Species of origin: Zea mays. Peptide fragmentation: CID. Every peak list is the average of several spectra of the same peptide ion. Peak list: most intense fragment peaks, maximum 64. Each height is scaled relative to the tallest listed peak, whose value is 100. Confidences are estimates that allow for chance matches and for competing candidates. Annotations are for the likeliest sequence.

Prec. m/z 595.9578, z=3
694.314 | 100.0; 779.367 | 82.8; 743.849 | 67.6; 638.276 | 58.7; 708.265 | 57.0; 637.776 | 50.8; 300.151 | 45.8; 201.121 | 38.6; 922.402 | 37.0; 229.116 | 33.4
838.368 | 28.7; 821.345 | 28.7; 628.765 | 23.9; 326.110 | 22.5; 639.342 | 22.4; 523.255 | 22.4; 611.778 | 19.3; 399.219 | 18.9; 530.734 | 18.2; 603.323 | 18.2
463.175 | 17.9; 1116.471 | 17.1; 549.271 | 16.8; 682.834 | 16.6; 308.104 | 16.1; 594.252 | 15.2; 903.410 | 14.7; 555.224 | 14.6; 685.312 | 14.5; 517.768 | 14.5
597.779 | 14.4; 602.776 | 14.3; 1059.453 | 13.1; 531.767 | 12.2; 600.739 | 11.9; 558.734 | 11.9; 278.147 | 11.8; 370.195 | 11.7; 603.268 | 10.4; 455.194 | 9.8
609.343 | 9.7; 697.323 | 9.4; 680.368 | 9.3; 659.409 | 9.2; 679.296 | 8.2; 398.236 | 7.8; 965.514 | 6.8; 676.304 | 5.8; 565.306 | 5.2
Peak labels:
- a2, 201.121
- b2, 229.116
- b3, 300.151
- y2-H2O, 308.104
- y2, 326.110
- b4, 399.219
- y3, 463.175
- y10++, 558.734
- y11++, 594.252
- y12-H2O++, 628.765
- y12++, 637.776
- y12++ iso1, 638.276
- y13-H2O++, 685.312
- y13++, 694.314
- y6, 708.265
- y14++, 743.849
- y15++, 779.367
- y7, 821.345
- y8, 922.402
- y9, 1059.453
- y10, 1116.471
Proposed peptide: DLAVLSAGHTIGTSHC(cam)F (0.99)
Mods: carbamidomethylation on C16 | Chemical formula: C77H120N22O25S | Theoretical neutral mass: 1784.8516 Da | Cleavages seen: 12 of 16